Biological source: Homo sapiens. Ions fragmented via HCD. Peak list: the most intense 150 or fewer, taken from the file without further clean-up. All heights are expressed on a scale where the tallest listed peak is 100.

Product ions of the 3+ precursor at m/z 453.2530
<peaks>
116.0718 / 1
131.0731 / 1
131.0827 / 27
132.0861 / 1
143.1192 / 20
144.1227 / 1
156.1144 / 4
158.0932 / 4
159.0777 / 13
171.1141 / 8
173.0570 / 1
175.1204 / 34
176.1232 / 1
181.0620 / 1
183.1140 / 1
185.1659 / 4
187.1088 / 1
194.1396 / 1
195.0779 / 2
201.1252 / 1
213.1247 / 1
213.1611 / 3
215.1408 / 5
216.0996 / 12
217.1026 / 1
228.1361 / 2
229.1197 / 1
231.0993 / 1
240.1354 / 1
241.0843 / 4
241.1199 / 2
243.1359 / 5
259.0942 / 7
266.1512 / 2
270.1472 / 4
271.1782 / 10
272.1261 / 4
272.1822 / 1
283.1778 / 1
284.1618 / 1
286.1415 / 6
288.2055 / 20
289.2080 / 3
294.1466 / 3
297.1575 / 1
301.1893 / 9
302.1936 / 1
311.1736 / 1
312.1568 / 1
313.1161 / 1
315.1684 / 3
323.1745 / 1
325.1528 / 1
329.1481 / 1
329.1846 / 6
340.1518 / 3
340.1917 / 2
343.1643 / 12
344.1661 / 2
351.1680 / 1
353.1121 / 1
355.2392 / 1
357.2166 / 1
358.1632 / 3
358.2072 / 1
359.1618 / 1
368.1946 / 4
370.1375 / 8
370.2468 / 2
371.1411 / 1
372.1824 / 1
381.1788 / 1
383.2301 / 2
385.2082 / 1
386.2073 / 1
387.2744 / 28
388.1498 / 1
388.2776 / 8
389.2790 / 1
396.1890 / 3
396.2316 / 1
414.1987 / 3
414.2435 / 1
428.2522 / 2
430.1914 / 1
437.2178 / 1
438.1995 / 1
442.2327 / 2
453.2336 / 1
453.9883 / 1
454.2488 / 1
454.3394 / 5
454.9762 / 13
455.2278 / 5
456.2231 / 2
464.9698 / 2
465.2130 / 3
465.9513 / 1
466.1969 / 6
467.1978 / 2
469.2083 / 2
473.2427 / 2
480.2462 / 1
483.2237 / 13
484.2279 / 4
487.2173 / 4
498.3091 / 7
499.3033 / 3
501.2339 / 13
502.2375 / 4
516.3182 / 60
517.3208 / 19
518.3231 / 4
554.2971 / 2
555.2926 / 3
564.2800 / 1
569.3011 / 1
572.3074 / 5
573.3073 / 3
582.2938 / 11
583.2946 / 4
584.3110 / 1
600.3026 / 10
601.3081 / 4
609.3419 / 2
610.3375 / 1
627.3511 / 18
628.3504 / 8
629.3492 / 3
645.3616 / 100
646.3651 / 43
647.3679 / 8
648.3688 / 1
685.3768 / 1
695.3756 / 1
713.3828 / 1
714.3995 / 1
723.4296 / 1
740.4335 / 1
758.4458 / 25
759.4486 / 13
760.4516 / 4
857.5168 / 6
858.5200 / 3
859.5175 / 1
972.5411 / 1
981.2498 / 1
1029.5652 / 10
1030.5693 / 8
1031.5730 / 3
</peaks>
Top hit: SAGIGDVLEEVIR
ID confidence: 99%
Could also be: none in contention
PTMs: none | Formula: C58H100N16O21 | Precursor error: +9.0 ppm | Share of listed intensity explained: 83% | Bonds covered: 11 of 12 | Source protein: Cytosolic 5'-nucleotidase 3A (NT5C3A, Q9H0P0) | Protein positions: 203-215 | Taxon: Homo sapiens
Peak labels: 645.3616 = y5, 516.3182 = y4, 646.3651 = y5 iso1, 175.1204 = y1, 387.2744 = y3, 131.0827 = a2, 758.4458 = y6, 143.1192 = internal-GI-CO, 288.2055 = y2, 517.3208 = y4 iso1, 627.3511 = y5-H2O, 159.0777 = b2, 759.4486 = y6 iso1, 501.2339 = b6, 483.2237 = b6-H2O, 216.0996 = b3, 343.1643 = internal-GIGD, 582.2938 = b7-H2O, 600.3026 = b7, 271.1782 = y2-NH3, 1029.5652 = y9, 301.1893 = a4, 647.3679 = y5 iso2, 1030.5693 = y9 iso1, 388.2776 = y3 iso1, 171.1141 = internal-GI, 628.3504 = y5-H2O iso1, 498.3091 = y4-H2O, 259.0942 = internal-EE, 329.1846 = b4, 857.5168 = y7, 286.1415 = internal-IGD, 572.3074 = a7, 215.1408 = internal-LE-CO, 243.1359 = internal-LE, 583.2946 = b7-H2O iso1, 241.0843 = internal-EE-H2O, 272.1261 = internal-GDV, 760.4516 = y6 iso2, 185.1659 = internal-VL-CO, 158.0932 = y1-NH3, 601.3081 = b7 iso1, 368.1946 = b5-H2O, 502.2375 = b6 iso1, 484.2279 = b6-H2O iso1, 518.3231 = y4 iso2, 1031.5730 = y9 iso2, 858.5200 = y7 iso1, 213.1611 = internal-VL, 340.1518 = internal-EEV-H2O, 358.1632 = internal-EEV, 289.2080 = y2 iso1, 629.3492 = y5-H2O iso2, 573.3073 = a7 iso1, 344.1661 = internal-GIGD iso1, 473.2427 = a6, 370.2468 = y3-NH3, 228.1361 = internal-GIG, 229.1197 = internal-EV, 231.0993 = internal-EE-CO, 386.2073 = b5, 173.0570 = internal-GD, 176.1232 = y1 iso1, 302.1936 = a4 iso1, 132.0861 = a2 iso1, 201.1252 = internal-EV-CO, 311.1736 = b4-H2O, 272.1822 = y2-NH3 iso1, 372.1824 = internal-LEE, 972.5411 = y8, 648.3688 = y5 iso3, 389.2790 = y3 iso2, 695.3756 = b8-H2O, 713.3828 = b8, 385.2082 = internal-IGDV, 144.1227 = internal-GI-CO iso1, 217.1026 = b3 iso1, 194.1396 = y3(2+), 859.5175 = y7 iso2, 740.4335 = y6-H2O